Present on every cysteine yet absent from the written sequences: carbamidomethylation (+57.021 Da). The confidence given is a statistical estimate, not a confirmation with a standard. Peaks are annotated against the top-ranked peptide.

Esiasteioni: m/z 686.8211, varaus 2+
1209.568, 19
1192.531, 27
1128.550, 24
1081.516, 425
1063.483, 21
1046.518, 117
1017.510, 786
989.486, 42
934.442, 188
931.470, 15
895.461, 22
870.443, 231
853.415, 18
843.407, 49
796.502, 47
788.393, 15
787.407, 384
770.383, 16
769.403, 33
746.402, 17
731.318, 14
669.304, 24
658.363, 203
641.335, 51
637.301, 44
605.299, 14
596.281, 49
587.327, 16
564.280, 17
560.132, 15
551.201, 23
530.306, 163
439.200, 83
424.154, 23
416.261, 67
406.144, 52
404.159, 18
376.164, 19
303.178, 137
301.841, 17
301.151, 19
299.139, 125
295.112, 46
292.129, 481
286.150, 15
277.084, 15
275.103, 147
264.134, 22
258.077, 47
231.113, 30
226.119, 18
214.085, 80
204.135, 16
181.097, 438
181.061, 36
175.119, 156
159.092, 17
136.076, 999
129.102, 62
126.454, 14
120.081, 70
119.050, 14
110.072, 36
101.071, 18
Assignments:
y(1) +R: 175.119
y(2) +Q: 303.178
y(3) +L: 416.261
y(4) +N: 530.306
y(5) +Q: 658.363
y(6) +E: 787.407
y(7) +M[+15.9949]: 934.442
y(8) +F: 1081.516
y(9) +Q: 1209.568
b(2) +YQ: 292.129
b(3) +F: 439.200
y(2)-NH3: 286.150
y(5)-NH3: 641.335
y(6)-H2O: 769.403
y(6)-NH3: 770.383
y(7)-CH4SO: 870.443
y(8)-CH4SO: 1017.510
y(9)-H2O^2: 596.281
b(2)-NH3: 275.103
a(2): 264.134
M[+15.9949]E internal: 277.084
FM[+15.9949] internal: 295.112
FM[+15.9949]E-H2O internal: 406.144
FM[+15.9949]E internal: 424.154
Q immonium: 101.071
F immonium: 120.081
Y immonium: 136.076
Putative peptide: YQFM[+15.9949]EQNLQR, confident
Elemental formula: C59H89N17O19S
Matched intensity: 75%
Bonds covered: 9 of 9
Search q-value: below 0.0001
Source protein: Prefoldin subunit 3 (SMACR_03704, A0A8S9A2M7)
Species: Sordaria macrospora
Measured neutral mass: 1371.628 Da
Stretches of unproven order: none

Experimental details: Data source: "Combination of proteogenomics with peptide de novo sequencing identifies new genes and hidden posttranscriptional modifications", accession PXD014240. Origin (species): Sordaria macrospora. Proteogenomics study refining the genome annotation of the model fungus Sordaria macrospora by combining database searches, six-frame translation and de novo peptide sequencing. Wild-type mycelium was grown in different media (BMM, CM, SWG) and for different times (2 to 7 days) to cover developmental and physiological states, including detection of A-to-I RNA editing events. Sample details: strain: R19027 (wild type); genotype: wild type; genome: PRJNA391581; material: mycelium; time: 7 days; medium: BMM liquid medium; method: trypsin digestion, pH 8. Protease for the digest: trypsin.